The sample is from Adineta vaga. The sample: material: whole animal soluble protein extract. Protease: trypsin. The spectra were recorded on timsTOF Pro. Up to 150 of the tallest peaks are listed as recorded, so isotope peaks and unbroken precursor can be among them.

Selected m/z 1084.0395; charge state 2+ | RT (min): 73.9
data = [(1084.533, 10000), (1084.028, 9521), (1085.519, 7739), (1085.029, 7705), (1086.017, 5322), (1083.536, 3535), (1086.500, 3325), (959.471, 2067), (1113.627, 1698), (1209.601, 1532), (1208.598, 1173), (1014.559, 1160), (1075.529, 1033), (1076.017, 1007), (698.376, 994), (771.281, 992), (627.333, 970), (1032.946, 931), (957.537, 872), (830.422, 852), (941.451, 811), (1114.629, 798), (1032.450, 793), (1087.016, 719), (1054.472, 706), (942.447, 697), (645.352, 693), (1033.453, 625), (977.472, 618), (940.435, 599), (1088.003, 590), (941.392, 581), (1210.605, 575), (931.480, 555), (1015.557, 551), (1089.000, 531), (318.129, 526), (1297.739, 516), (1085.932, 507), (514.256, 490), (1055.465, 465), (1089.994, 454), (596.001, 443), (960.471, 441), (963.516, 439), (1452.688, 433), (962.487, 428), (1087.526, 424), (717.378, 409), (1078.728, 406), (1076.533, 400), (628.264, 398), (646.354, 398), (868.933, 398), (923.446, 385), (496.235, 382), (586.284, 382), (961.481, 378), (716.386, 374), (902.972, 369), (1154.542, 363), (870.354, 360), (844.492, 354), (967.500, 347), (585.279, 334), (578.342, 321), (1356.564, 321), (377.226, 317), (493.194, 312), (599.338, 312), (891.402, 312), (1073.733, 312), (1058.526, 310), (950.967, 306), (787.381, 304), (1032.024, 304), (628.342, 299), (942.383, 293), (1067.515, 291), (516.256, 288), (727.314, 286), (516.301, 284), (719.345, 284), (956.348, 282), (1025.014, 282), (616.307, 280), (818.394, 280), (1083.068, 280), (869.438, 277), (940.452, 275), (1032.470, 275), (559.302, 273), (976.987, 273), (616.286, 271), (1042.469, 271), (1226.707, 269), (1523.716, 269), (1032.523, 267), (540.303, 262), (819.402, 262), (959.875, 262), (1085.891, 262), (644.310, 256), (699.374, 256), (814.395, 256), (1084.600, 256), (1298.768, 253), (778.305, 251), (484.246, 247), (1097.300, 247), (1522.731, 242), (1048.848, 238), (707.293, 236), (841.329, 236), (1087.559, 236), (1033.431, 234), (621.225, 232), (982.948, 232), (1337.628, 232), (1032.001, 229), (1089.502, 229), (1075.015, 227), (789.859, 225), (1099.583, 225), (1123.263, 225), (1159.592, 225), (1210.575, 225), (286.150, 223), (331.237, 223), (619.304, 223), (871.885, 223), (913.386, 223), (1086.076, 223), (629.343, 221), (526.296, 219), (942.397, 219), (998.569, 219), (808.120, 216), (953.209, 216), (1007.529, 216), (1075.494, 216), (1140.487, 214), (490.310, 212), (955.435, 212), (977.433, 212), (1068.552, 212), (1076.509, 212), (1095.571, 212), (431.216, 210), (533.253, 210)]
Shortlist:
  TLSETLANEPDSNFASIMVK, 0.90
Calculated monoisotopic mass: 2166.0515 Da
Precursor error: +6.0 ppm
Intensity explained: 18%
Backbone bonds with an ion: 9 of 19
Precursor neutral mass: 2166.064 Da
Fragment annotation: internal SET = 318.129 | y3 = 377.226 | b4 = 431.216 | y4 = 490.310 | b5-H2O = 514.256 | b6-H2O = 627.333 | b6-H2O M+1 = 628.342 | b6-H2O M+2 = 629.343 | b6 = 645.352 | b6 M+1 = 646.354 | b7-H2O = 698.376 | b7-H2O M+1 = 699.374 | b7 = 716.386 | y15++ = 818.394 | b8 = 830.422 | y16++ = 868.933 | y16++ M+1 = 869.438 | a9 = 931.480 | b9-H2O = 941.451 | b9-H2O M+1 = 942.447 | b9 = 959.471 | b9 M+1 = 960.471 | b9 M+2 = 961.481 | b9 M+3 = 962.487 | y18++ = 976.987 | y19-NH3++ = 1025.014 | precursor-H2O++ = 1075.015 | precursor-NH3++ = 1075.529 | b11-NH3 = 1154.542 | y11 = 1208.598 | y11 M+1 = 1209.601 | y11 M+2 = 1210.605 | y12 = 1337.628 | y14 = 1522.731